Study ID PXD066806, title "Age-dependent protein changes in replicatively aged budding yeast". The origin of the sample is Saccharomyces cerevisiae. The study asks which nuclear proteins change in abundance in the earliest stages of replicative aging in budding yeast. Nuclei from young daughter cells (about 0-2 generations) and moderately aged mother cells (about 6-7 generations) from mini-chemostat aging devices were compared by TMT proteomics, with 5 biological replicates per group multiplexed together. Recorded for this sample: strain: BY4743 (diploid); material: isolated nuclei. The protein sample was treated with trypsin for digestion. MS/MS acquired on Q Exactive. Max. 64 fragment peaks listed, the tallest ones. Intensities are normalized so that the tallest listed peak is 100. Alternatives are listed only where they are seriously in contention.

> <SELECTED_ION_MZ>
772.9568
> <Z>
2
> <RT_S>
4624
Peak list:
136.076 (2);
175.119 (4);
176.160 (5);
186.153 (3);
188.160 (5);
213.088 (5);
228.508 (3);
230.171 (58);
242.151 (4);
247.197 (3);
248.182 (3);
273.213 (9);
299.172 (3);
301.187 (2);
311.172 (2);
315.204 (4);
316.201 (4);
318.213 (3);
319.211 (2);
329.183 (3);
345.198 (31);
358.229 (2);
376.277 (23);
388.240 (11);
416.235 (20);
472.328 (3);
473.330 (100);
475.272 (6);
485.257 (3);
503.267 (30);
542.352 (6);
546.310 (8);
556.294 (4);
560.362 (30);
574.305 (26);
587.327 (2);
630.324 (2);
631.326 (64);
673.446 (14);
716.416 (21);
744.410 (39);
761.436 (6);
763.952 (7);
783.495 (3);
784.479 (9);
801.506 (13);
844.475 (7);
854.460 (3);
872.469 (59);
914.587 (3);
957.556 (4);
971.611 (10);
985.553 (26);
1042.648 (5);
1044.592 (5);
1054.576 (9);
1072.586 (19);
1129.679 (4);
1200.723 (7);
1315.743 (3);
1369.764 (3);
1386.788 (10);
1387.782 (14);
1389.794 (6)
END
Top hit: (+229.16)-SEQGILNTPK(+229.16)
P(correct): 0.95
Lower-ranked matches: none found
Mods: a TMT 6/10/11-plex tag on the N-terminus and a TMT 6/10/11-plex tag on K10
Formula: C62[13C]8H119N15[15N]2O21
Error: +1.0 ppm
Share of listed intensity explained: 53%
Cleavages seen: 5 of 9
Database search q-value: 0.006
Protein match: SED5-binding protein 2 (SFB2, P53953)
Protein positions: 417-426
Observed mass: 1543.899 Da
Residues whose order the peaks leave open: S1-Q3, L6-T8
Peaks accounted for: 473.330 (y2), 631.326 (b4), 230.171 (intact tag), 744.410 (b5), 574.305 (b3), 376.277 (y1), 716.416 (a5), 1072.586 (b8), 801.506 (y5), 971.611 (y7), 1054.576 (b8-H2O), 784.479 (y5-NH3), 546.310 (a3), 763.952 (precursor-H2O(2+)), 1044.592 (a8), 556.294 (b3-H2O), 329.183 (internal LNT), 783.495 (y5-H2O), 914.587 (y6), 299.172 (internal QGI), 311.172 (internal LNT-H2O)